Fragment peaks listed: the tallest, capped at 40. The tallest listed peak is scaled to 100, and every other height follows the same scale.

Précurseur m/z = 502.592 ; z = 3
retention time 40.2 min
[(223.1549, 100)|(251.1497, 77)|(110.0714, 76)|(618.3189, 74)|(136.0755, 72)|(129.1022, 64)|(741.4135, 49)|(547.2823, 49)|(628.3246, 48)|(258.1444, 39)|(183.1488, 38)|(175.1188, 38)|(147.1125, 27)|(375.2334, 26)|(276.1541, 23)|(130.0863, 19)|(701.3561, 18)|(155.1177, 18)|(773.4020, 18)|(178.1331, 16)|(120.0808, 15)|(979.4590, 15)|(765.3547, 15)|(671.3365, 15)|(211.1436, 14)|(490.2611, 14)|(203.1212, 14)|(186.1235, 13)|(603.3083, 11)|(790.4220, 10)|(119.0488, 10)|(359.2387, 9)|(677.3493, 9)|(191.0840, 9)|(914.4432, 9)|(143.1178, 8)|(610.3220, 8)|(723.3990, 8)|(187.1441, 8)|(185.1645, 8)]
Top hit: KAEELGLM[Oxidation]AGDTVR (99%)
Mods: oxidation on M8
Formula: C62H108N18O23S
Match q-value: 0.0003
Source protein: Vesicle-fusing ATPase (PANT1444_LOCUS8166, A0A7S0EJ99)
Residues: 132-145
Residues whose order the peaks leave open: K1-G6, T12-V13
Fragment matches:
175.1188 y1+
375.2334 y3+
490.2611 y4+
547.2823 y5+
610.3220 b6-H2O+
618.3189 y6+
628.3246 b6+
701.3561 y7-CH4SO+
723.3990 b7-H2O+
741.4135 b7+
765.3547 y7+

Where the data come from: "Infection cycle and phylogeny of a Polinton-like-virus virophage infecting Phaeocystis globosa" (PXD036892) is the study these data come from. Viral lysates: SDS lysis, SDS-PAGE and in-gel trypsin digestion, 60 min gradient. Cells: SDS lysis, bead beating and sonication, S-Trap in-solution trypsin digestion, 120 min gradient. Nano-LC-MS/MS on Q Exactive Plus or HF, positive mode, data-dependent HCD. The sample: method: Q Exactive HF. The protein sample was treated with trypsin for digestion. Note that fragmentation was by HCD.